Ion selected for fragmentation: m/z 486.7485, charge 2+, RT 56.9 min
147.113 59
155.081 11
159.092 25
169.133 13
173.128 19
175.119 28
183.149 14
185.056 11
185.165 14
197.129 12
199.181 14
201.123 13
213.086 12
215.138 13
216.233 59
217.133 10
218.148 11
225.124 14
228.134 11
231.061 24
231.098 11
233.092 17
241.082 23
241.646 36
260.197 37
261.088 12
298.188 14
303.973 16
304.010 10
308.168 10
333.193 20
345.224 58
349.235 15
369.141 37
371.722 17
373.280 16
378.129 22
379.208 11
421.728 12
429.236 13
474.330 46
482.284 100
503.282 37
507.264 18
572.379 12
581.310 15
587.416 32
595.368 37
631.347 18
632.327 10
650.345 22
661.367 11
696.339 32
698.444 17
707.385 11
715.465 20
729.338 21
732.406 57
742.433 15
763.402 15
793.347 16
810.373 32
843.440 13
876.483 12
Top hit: DDFLHGLR
Assignment confidence: 99%
Modified residues: none
Formula: C43H65N13O13
Precursor error: -0.0 ppm
Intensity explained: 26%
Cleavages seen: 6 of 7
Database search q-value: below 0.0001
Order not shown by the fragments: G6-L7
Assignments: {"y4": 482.284, "y3": 345.224, "y5": 595.368, "y4++": 241.646, "y1": 175.119, "b2": 231.061, "b3": 378.129, "y6++": 371.722, "y6": 742.433, "y5++": 298.188, "y7++": 429.236}

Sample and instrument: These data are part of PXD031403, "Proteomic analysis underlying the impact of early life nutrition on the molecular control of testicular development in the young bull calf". Material from Bos taurus was analysed. Conditions of this sample: material: testes parenchyma. The protein sample was treated with trypsin for digestion. The fragmentation method was HCD, and the measurements were made on Q Exactive.